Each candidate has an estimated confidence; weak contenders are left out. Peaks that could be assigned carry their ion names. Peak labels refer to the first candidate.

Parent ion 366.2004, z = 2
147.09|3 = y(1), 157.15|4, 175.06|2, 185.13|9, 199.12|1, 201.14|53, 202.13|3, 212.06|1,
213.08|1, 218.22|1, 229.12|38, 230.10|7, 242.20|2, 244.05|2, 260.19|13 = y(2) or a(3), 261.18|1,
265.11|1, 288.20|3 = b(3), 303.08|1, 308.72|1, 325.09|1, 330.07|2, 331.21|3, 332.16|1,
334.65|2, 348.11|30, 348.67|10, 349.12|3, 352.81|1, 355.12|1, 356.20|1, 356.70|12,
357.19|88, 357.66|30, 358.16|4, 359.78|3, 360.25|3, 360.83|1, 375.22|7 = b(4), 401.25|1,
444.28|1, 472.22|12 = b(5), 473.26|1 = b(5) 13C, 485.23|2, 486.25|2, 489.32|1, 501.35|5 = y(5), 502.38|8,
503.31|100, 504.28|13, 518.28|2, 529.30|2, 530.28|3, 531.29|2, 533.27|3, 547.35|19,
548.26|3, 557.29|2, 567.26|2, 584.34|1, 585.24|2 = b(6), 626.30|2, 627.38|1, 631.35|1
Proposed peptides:
1. ETGSPLK (0.95)
Calculated monoisotopic mass: 730.3861 Da; Precursor mass error: +0.2 ppm; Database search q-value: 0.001; Protein match: Zinc finger protein 94 (Zfp94, E9Q6Y4); Position in protein: 96-102; Taxon: Mus musculus

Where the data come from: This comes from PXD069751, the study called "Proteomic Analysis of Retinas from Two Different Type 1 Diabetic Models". The sample comes from Mus musculus. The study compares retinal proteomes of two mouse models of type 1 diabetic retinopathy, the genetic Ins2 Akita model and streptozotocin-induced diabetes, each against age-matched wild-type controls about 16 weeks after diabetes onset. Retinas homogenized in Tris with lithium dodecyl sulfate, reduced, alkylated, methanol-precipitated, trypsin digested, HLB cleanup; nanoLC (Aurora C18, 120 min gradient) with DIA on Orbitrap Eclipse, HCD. Sample conditions: material: retina. Protease: trypsin. Setup: Orbitrap Eclipse, CID. Fragment tolerance: 0.5 m/z.